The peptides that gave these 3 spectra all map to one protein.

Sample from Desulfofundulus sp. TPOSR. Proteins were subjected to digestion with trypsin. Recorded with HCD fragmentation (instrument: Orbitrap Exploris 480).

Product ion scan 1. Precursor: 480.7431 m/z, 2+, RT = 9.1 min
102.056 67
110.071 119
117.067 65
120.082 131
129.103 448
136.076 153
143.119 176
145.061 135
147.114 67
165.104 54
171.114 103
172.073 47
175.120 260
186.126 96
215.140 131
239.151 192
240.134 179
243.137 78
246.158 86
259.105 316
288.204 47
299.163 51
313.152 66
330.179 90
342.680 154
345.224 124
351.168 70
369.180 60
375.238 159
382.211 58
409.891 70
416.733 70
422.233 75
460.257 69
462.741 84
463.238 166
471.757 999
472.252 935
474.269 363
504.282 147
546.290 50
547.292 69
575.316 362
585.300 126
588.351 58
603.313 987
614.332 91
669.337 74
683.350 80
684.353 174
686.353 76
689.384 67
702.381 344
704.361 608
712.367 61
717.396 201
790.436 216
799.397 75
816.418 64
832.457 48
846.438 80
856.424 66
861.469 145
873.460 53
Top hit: SGNVEEVAR
Certainty: 99%
Close rivals: nothing close
Matched peaks: Imm-E (102.056); a2 (117.067); b2 (145.061); y1 (175.120); y2 (246.158); b3 (259.105); y3 (345.224); y4 (474.269); y5-H2O (585.300); y5 (603.313); y6 (702.381); y7-NH3 (799.397); y7 (816.418); y8-NH3 (856.424)

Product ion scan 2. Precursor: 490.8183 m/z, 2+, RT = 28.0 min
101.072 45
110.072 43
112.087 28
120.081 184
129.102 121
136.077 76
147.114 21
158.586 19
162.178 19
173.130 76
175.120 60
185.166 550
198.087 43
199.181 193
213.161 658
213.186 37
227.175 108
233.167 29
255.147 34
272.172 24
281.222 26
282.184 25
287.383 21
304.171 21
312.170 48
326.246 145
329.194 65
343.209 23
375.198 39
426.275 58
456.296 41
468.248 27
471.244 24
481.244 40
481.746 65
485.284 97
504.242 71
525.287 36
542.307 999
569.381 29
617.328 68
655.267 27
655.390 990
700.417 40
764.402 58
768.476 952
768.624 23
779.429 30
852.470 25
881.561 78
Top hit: VLILGGVGPR
Certainty: 99%
Close rivals: nothing close
Matched peaks: Imm-R-NH3 (112.087); y1 (175.120); a2 (185.166); internal LI-CO (199.181); b2 (213.161); internal LI (227.175); y2-NH3 (255.147); y2 (272.172); y3-NH3 (312.170); b3 (326.246); y3 (329.194); y5 (485.284); y6 (542.307); y7 (655.390); y8 (768.476); y9 (881.561)

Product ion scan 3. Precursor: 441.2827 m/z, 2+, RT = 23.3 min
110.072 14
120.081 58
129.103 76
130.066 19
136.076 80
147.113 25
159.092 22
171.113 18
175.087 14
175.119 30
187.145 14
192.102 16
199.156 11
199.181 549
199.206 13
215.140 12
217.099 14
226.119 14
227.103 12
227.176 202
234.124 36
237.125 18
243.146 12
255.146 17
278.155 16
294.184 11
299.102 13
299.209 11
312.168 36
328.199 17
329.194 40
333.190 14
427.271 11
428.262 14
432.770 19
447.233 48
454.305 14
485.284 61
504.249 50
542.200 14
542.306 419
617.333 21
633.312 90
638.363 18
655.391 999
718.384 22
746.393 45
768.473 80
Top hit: LILGGVGPR
Certainty: 99%
Close rivals: nothing close
Matched peaks: internal LG (171.113); y1 (175.119); a2 (199.181); b2 (227.176); y5^2+ (243.146); y2-NH3 (255.146); y3-NH3 (312.168); y7^2+ (328.199); y3 (329.194); y4 (428.262); precursor-NH3^2+ (432.770); b5 (454.305); y5 (485.284); y6 (542.306); y7-NH3 (638.363); y7 (655.391); y8 (768.473)

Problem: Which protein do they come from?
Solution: Predicted Fe-Mo cluster-binding protein, NifX family (SAMN02745219_02248, A0A1M6I8T3, Desulfofundulus thermosubterraneus).

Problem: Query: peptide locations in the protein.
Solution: VLILGGVGPR (61-70), LILGGVGPR (62-70), SGNVEEVAR (87-95).

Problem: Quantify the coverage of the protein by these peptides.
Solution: In residues: 19 of 126, or 15%.